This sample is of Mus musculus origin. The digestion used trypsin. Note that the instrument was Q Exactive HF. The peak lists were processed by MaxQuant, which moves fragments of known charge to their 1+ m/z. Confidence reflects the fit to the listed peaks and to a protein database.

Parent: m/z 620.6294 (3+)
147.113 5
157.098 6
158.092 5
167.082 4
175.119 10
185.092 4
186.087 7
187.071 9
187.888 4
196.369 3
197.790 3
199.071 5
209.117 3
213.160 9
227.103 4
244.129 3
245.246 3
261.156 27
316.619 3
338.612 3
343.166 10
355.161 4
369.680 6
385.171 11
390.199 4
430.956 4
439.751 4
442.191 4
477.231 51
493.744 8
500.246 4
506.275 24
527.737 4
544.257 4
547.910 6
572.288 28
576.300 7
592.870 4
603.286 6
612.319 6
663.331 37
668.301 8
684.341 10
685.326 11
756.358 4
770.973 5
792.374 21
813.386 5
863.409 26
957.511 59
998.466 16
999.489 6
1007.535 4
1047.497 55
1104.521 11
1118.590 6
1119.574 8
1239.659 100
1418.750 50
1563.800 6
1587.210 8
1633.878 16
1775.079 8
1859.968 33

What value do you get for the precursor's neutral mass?
1858.866 Da = 3 × (m/z − 1.00728).

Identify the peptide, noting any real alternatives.
* VGTNAQNAGPSAESVSENK	0.99

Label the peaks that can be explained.
147.113 is y(1); 261.156 is y(2); 390.199 is y(3); 477.231 is y(4); 576.300 is y(5); 663.331 is y(6); 792.374 is y(7); 863.409 is y(8); 1047.497 is y(10); 1104.521 is y(11); 157.098 is b(2); 685.326 is b(7); 756.358 is b(8); 813.386 is b(9); 244.129 is y(2)-NH3; 355.161 is b(4)-NH3; 668.301 is b(7)-NH3; 385.171 is internal PSAE

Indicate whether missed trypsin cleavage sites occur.
Zero missed sites.

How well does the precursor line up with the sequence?
From the calculated m/z, 620.6292, an error of +0.4 ppm follows.

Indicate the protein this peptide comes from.
Roquin-2 (Rc3h2, P0C090), residues 527 to 545.

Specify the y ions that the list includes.
y1, y2, y3, y4, y5, y6, y7, y8, y10 and y11.